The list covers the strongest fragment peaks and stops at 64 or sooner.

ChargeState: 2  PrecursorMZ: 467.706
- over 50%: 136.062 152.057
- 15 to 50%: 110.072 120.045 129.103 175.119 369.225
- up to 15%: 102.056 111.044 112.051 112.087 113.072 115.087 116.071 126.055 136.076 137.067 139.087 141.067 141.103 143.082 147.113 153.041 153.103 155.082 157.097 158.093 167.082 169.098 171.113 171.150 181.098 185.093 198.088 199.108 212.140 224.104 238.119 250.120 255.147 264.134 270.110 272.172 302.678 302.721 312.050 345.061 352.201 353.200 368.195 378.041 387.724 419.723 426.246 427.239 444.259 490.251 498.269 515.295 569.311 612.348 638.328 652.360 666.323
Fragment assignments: 175.119 [y1 +R] | 272.172 [y2 +P] | 369.225 [y3 +P] | 498.269 [y4 +E] | 569.311 [y5 +A] | 199.108 [b2 +TP] | 158.093 [y1-NH3] | 255.147 [y2-NH3] | 352.201 [y3-NH3] | 638.328 [y6-H3PO4] | 368.195 [y7-H3PO4^2] | 181.098 [b2-H2O] | 171.113 [a2] | 102.056 [immonium E] | 112.087 [immonium R-NH3]
Ranking: {"TPS[Phospho]AEPPR": 0.95}
Modified residues: phosphorylation on S3; Molecular formula: C36H60N11O16P; Calculated monoisotopic mass: 933.3957 Da; Bonds covered: 6 of 7

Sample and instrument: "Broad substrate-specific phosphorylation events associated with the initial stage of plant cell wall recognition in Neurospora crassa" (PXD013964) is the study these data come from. The biological material was derived from Neurospora crassa. Sample details: strain: FGSC 2489; genotype: wild type; medium: Vogel's salts, pre-grown on 2% sucrose; treatment: D-glucose; dose: 2 mM; time: 2 minute; extract: IMAC phosphopeptide enrichment. The sample was digested using trypsin. These spectra were measured on Q Exactive.